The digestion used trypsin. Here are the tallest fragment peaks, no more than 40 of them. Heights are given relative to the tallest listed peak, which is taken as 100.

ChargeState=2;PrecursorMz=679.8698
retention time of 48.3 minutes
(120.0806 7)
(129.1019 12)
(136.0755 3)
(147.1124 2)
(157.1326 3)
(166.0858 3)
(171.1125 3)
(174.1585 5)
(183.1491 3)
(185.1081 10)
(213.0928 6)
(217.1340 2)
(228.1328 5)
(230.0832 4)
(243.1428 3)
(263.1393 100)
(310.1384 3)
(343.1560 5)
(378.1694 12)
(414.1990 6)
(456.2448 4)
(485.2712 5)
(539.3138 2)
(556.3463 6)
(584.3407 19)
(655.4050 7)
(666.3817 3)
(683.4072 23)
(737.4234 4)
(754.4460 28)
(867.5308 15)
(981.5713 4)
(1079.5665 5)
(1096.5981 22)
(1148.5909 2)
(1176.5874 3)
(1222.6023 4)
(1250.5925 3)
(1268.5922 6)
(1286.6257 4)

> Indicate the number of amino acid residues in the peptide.
The peptide has 12 residues.

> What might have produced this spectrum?
KNIEVVAINDPF
Assignment confidence: very strong

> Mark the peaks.
263.1393,y2
754.4460,b7
683.4072,b6
1096.5981,b10
584.3407,b5
867.5308,b8
378.1694,y3
120.0806,imm. F
556.3463,a5
414.1990,internal AIND
485.2712,b4
1079.5665,b10-NH3
228.1328,internal NI
456.2448,internal NIEV
737.4234,b7-NH3
981.5713,b9
666.3817,b6-NH3
171.1125,internal VA
166.0858,y1
243.1428,b2

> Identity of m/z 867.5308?
m/z 867.5308 = b8; the first 8 residues (KNIEVVAI), charge 1+.